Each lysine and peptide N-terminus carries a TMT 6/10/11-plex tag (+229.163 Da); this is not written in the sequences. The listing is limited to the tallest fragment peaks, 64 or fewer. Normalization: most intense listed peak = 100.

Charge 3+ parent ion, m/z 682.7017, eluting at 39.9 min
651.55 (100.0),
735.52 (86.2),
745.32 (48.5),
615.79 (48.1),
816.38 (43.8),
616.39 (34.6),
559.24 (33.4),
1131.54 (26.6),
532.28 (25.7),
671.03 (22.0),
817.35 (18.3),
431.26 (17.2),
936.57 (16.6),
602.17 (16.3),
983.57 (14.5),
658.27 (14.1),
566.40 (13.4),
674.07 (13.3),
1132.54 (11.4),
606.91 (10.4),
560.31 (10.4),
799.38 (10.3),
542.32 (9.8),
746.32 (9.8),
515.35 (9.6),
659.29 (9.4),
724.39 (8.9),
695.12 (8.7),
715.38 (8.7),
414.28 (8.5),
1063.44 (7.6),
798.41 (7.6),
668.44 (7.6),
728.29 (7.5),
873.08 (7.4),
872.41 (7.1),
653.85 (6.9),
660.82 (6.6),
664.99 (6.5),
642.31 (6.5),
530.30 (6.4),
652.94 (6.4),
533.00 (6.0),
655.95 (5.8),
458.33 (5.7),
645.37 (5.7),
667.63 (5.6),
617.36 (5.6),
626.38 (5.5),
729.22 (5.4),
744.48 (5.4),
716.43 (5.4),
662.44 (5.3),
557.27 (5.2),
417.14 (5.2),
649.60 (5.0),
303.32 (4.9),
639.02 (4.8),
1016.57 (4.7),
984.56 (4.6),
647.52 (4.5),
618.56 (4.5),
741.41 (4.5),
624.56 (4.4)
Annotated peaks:
* 431.26 = y3
* 559.24 = y4
* 658.27 = y5
* 745.32 = y6
* 816.38 = y7
* 458.33 = y8(2+)
* 414.28 = b2
* 515.35 = b3
* 715.38 = b5
* 1016.57 = b8
* 1131.54 = b9
* 566.40 = b9(2+)
* 615.79 = b10(2+)
* 651.55 = b11(2+)
* 695.12 = b12(2+)
* 744.48 = b13(2+)
* 872.41 = b15(2+)
* 936.57 = b16(2+)
* 542.32 = y4-17
* 728.29 = y6-17
* 798.41 = y7-18
* 557.27 = b9-18(2+)
* 606.91 = b10-18(2+)
* 642.31 = b11-18(2+)
* 735.52 = b13-18(2+)
* 799.38 = y7-17 or b14-18(2+)
* 560.31 = y4 M+1
* 746.32 = y6 M+1
* 817.35 = y7 M+1
* 1132.54 = b9 M+1
Candidate sequences:
#1 IATSLD(-18.01)GFDVASVQQQR 65%
#2 IATSLDGFD(-18.01)VASVQQQR 15%
#3 none of these 20%
Positional isomers that this scan does not fully resolve.
From protein: Perilipin-3 (PLIN3, O60664)
Organism: Homo sapiens
Neutral mass: 2045.083 Da

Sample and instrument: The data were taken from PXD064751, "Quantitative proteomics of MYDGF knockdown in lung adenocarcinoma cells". The sample was sourced from Homo sapiens. Proteolysis: trypsin. Instrument = Orbitrap Fusion Lumos; fragmentation = CID. Low-resolution MS/MS; allow 0.5 m/z on fragment masses.